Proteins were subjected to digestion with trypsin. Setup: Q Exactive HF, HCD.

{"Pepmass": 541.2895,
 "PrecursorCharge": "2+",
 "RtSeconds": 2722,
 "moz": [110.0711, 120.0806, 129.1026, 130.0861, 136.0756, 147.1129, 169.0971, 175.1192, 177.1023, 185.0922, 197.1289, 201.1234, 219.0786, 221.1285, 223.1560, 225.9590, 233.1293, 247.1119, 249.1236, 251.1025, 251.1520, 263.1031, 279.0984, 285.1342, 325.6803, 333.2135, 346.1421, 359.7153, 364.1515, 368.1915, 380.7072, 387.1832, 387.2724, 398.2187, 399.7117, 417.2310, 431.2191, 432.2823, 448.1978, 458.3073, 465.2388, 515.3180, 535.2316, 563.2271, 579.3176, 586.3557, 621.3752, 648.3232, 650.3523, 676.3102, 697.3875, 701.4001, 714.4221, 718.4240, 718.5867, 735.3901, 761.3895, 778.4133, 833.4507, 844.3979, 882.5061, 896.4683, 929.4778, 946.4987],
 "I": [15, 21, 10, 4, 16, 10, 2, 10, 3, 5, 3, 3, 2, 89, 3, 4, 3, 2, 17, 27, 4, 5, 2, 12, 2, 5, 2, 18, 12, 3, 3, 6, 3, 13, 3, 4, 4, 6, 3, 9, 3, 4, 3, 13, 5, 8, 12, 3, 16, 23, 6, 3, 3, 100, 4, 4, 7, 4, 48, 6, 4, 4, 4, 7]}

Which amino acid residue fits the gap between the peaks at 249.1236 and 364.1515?
The gap equals 115.0279 and corresponds to aspartate (D), which has a residue mass of 115.0269.

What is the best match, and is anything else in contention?
TFDPYAIVR
Posterior probability: 99%

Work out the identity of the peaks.
120.08 immonium F
136.08 immonium Y
175.12 y1
221.13 a2
249.12 b2
263.10 internal FD
346.14 b3-H2O
359.72 y6^2+
364.15 b3
387.27 y3
417.23 y7^2+
458.31 y4
621.38 y5
701.40 y6-NH3
718.42 y6
833.45 y7
Likely also present: DYFHLPAQAM(ox)VSVK, 3+, precursor 541.27. Ions: y1 147.11, b2 279.10, y3 333.21, y4 432.28, b4 563.23, y5 579.32, y6 650.35, b5 676.31, y7 778.41, b7 844.40, y9 946.50